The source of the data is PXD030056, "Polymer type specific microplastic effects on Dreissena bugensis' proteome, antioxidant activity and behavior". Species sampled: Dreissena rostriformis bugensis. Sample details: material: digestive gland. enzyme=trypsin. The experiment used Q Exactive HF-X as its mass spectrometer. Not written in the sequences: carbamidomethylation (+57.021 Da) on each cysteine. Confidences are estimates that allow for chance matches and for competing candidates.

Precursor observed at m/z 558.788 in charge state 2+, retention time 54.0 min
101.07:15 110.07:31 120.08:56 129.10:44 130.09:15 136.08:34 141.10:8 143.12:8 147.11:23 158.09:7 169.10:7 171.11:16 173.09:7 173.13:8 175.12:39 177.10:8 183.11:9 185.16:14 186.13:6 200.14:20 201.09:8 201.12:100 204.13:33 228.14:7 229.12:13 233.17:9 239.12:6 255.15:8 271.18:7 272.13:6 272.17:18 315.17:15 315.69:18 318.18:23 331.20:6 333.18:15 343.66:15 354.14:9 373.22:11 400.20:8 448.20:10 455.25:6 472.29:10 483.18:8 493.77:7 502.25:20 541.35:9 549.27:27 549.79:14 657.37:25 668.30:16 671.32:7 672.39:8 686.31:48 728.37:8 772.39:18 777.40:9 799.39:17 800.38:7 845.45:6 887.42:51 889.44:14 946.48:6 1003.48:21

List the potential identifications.
IGFIHTDEGK [99%]

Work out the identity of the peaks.
110.07,immonium H
120.08,immonium F
129.10,y_1-H2O
130.09,y_1-NH3
143.12,a_2
147.11,y_1
171.11,b_2
186.13,y_2-H2O
204.13,y_2
315.17,y_3-H2O
318.18,b_3
333.18,y_3
343.66,y_6++
400.20,y_7++
448.20,y_4
502.25,y_9++
668.30,y_6-H2O
686.31,y_6
799.39,y_7
1003.48,y_9

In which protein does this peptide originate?
NADP-dependent oxidoreductase domain-containing protein (DPMN_009316, A0A9D4MWP2, Dreissena polymorpha), residues 238 to 247.